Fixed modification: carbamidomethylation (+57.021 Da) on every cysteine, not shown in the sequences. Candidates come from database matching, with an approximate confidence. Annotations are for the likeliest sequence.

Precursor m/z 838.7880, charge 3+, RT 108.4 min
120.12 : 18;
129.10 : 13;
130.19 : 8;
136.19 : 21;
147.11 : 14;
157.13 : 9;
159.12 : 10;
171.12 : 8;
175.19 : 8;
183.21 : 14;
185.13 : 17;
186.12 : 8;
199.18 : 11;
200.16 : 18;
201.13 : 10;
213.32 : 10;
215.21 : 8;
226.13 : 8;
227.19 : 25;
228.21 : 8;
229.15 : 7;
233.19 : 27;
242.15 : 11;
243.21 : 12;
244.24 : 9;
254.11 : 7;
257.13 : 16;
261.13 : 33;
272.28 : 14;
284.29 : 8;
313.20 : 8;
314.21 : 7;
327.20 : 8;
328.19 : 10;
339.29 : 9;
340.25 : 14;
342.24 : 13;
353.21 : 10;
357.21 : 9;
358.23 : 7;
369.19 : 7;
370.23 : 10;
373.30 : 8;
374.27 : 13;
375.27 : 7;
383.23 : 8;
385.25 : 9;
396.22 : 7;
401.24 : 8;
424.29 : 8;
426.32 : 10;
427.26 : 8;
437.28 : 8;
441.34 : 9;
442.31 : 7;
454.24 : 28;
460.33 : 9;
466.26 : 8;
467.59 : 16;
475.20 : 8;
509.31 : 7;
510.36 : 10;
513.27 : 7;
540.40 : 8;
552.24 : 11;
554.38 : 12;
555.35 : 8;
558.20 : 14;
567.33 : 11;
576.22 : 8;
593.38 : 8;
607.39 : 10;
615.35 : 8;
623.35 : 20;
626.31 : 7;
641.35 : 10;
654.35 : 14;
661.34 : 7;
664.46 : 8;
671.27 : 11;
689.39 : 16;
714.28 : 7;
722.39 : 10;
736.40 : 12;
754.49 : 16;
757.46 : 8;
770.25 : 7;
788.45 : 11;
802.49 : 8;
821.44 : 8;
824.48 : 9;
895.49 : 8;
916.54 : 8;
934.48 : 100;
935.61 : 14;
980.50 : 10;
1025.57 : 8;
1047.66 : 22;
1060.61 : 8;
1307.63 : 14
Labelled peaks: 147.11 -> y(1)+ | 460.33 -> y(4)+ | 607.39 -> y(5)+ | 722.39 -> y(6)+ | 934.48 -> y(8)+ | 1047.66 -> y(9)+ | 1307.63 -> y(11)+ | 654.35 -> y(11)++ | 200.16 -> b(2)+ | 257.13 -> b(3)+ | 370.23 -> b(4)+ | 441.34 -> b(5)+ | 554.38 -> b(6)+ | 641.35 -> b(7)+ | 754.49 -> b(8)+ | 980.50 -> b(10)+ | 916.54 -> y(8)-H2O+ | 353.21 -> b(4)-NH3+ | 623.35 -> b(7)-H2O+ | 736.40 -> b(8)-H2O+ | 129.10 -> y(1)-H2O+ or b(3)++ | 342.24 -> y(3)-NH3+ or a(4)+ | 120.12 -> immonium F | 136.19 -> immonium Y | 935.61 -> y(8)+ 13C
Top candidate: AQGIALSLPELNPYIPDDFTLVK [very strong]
Monoisotopic mass: 2513.3417 Da
Precursor mass error: +0.2 ppm
Explained intensity: 36%
Bond coverage: 15 of 22
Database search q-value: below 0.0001
Precursor neutral mass: 2513.342 Da
Order not fixed by the main ion series: A1-Q2, P9-E10, L11-N12, P13-Y14, P16-D17, T20-V22

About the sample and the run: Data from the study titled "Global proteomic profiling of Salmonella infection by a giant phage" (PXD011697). The sample material stems from Salmonella phage SPN3US. Sample details: material: cells; medium: M9CA medium with glucose. The sample was digested using trypsin. Which instrument? Orbitrap Fusion Lumos. Fragment tolerance: 0.5 m/z.